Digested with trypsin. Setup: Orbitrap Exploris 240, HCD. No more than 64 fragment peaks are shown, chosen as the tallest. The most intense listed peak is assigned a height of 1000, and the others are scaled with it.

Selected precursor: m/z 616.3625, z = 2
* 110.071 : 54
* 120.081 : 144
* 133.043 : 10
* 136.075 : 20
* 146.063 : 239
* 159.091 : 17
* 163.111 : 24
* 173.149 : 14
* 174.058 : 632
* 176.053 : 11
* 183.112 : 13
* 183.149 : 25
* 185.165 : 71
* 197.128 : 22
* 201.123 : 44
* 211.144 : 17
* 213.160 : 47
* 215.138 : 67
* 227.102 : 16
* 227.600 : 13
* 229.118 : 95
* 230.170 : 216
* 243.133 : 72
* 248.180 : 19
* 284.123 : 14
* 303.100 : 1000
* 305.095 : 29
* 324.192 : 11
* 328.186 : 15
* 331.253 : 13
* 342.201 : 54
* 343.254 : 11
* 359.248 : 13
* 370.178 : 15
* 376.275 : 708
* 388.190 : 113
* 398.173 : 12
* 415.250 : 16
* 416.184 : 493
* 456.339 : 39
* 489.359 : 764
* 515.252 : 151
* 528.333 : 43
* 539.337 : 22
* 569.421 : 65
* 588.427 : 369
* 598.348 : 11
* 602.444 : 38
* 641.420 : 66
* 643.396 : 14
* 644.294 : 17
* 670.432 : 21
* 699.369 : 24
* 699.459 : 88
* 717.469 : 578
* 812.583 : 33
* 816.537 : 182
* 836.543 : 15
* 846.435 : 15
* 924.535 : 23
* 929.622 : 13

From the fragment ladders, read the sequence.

Precursor m/z 616.3625 at 2+ works out to 1230.710 Da neutral mass.

From the C-terminus, the y series, with water plus one proton (19.018) as its origin:
y1 376.275: +357.257 = K(+229.16)
y2 489.359: +113.084 = L/I
y3 588.427: +99.068 = V
y4 717.469: +129.042 = E
y5 816.537: +99.068 = V
y6 929.622: +113.085 = L/I
The last y ion falls 302.10 short of MH+, which corresponds to a gap, left open

b ions: N-terminus first, starting mass one proton (1.007):
b1 174.058: +173.051 = M with the terminal +42.01
b2 303.100: +129.042 = E
b3 416.184: +113.084 = L/I
b4 515.252: +99.068 = V
b5 644.294: +129.042 = E
From the final b ion to the full peptide (MH+, water subtracted): 569.41 = a gap, left open

Match = (+42.01)-MELVEVLK(+229.16), mass (calc.) = 1230.710 Da. The ladders do not distinguish L from I.

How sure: 0.99
Peak assignments: y1 at 376.275, y2 at 489.359, y3 at 588.427, y4 at 717.469, y5 at 816.537, y6 at 929.622, b1 at 174.058, b2 at 303.100, b3 at 416.184, b4 at 515.252, b5 at 644.294, y1-NH3 at 359.248, y4-H2O at 699.459, b3-H2O at 398.173, a1 at 146.063, a3 at 388.190, int. LV-CO at 185.165, int. VE-CO at 201.123, int. LV at 213.160, int. EL-CO at 215.138, int. VE at 229.118, int. EL at 243.133, int. ELV-H2O at 324.192, int. VEV at 328.186, int. ELV at 342.201, cleaved tag at 230.170